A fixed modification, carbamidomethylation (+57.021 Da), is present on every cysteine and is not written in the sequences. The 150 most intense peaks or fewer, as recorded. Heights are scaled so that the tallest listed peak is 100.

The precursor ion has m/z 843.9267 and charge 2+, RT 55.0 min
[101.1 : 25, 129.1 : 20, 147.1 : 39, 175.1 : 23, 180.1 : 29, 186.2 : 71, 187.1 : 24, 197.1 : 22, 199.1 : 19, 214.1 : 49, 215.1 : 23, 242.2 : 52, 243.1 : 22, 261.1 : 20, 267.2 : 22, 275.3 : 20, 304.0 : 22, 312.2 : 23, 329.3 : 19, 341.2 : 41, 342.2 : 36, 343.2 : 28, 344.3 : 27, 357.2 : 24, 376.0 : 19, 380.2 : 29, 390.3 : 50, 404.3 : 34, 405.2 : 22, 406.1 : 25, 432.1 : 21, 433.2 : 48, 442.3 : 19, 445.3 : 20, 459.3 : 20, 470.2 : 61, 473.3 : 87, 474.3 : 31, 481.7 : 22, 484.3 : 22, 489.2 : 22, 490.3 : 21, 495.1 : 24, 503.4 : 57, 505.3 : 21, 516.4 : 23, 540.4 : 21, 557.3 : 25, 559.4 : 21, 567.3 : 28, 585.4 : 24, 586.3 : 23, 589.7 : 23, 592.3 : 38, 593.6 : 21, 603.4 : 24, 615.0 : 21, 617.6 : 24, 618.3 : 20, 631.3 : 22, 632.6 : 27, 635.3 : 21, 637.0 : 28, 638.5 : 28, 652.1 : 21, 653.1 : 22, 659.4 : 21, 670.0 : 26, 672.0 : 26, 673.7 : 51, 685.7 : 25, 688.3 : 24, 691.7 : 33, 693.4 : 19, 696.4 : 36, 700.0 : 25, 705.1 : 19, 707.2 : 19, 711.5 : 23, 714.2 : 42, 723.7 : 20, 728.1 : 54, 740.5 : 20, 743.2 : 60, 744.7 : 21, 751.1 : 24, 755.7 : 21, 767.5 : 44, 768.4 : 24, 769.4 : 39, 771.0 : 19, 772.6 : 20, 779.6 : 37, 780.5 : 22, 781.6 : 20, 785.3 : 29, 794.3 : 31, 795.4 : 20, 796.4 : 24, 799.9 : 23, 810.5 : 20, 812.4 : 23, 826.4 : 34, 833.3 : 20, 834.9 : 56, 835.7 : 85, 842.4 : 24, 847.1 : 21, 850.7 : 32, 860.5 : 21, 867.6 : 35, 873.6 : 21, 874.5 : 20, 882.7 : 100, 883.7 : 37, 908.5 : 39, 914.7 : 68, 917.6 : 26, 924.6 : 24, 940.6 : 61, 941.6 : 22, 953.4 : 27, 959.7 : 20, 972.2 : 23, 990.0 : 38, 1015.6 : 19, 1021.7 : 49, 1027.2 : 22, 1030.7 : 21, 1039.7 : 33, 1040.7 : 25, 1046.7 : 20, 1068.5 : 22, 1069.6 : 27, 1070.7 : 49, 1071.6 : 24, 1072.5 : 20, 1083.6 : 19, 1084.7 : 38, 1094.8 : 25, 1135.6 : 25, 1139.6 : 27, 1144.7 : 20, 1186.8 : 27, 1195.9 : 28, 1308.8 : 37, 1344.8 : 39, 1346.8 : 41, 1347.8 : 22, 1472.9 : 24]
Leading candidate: QLVCFVGCHLPASAK
ID confidence: very strong
Chemical formula: C74H119N21O20S2; Monoisotopic mass: 1685.8382 Da; Precursor mass error: +0.4 ppm; Intensity explained: 16%; Bond coverage: 7 of 14; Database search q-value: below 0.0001; Protein: Endonuclease/exonuclease/phosphatase family protein (TGME49_293190, A0A125YFF2); Residues: 436-450; Taxon: Toxoplasma gondii; Observed mass: 1685.839 Da; Stretches of unproven order: Q1-L2, G7-L10, P11-A14
Labelled peaks: 101.1 [a1]; 129.1 [y1-H2O]; 147.1 [y1]; 214.1 [a2]; 242.2 [b2]; 341.2 [b3]; 473.3 [y5]; 474.3 [y5 M+1]; 484.3 [b4-NH3]; 631.3 [b5-NH3]; 723.7 [y13^2+ or y7]; 834.9 [p-H2O^2+]; 940.6 [y9]; 941.6 [y9 M+1]; 1039.7 [y10]; 1040.7 [y10 M+1]; 1083.6 [b9-H2O]; 1186.8 [y11]; 1346.8 [y12]; 1347.8 [y12 M+1]

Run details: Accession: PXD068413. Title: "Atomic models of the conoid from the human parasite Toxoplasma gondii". The biological material was derived from Toxoplasma gondii. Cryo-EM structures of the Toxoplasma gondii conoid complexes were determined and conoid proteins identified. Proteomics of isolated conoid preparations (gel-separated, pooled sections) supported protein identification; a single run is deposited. Proteins were proteolysed with trypsin. The experiment used Orbitrap Eclipse as its mass spectrometer. Fragments were measured at unit resolution, so match them within 0.5 m/z.